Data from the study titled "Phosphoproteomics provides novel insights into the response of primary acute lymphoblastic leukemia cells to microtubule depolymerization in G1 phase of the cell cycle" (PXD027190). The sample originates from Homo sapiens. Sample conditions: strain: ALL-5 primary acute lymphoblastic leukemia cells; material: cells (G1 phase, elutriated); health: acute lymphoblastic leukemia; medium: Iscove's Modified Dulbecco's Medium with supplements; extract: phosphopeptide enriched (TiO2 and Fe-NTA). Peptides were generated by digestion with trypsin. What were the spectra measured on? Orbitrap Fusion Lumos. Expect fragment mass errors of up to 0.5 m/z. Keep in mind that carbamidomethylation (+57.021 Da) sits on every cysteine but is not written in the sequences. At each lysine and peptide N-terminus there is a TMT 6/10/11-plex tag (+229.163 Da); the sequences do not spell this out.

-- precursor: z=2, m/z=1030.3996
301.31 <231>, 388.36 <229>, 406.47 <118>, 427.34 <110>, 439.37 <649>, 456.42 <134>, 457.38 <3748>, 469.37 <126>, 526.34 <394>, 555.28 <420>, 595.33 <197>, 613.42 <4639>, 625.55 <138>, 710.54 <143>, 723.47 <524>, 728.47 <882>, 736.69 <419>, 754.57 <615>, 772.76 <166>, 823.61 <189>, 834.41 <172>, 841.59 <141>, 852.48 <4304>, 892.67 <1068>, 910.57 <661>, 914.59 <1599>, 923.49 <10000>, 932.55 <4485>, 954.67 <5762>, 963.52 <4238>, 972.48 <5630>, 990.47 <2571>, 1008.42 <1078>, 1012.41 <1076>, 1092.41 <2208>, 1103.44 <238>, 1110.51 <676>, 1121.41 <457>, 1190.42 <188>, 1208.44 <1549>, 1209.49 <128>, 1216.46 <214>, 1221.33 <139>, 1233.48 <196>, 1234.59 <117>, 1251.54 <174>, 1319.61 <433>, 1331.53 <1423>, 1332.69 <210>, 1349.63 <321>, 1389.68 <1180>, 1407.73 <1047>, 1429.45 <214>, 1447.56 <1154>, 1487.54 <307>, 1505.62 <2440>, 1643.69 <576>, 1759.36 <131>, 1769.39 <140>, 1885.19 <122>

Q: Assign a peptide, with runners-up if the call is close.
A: {"ASS[Phospho]PAESS[Phospho]PEDSGYMR": "95%"}

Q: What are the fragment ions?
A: 301.31: b1 | 388.36: b2 | 457.38: b3-H3PO4 | 469.37: y3 | 526.34: y4 | 555.28: b3 | 613.42: y5 | 625.55: b5-H3PO4 | 723.47: b5 | 728.47: y6 | 754.57: b6-H3PO4 | 834.41: b6-H2O | 841.59: b7-H3PO4 | 852.48: b6 | 954.67: y8 | 1008.42: b8-H3PO4 | 1103.44: y9-H2O | 1110.51: y10-H3PO4 | 1121.41: y9 | 1208.44: y10 | 1209.49: y10+i | 1234.59: b10-H3PO4 | 1319.61: y11-H2O | 1349.63: b11-H3PO4 | 1407.73: y13-H3PO4 | 1429.45: b11-H2O | 1447.56: b11 | 1487.54: y13-H2O | 1505.62: y13

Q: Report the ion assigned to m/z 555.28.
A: m/z 555.28 is identified as b3, representing the first 3 residues (ASS), charge 1+.

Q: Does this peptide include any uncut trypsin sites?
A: No site was missed.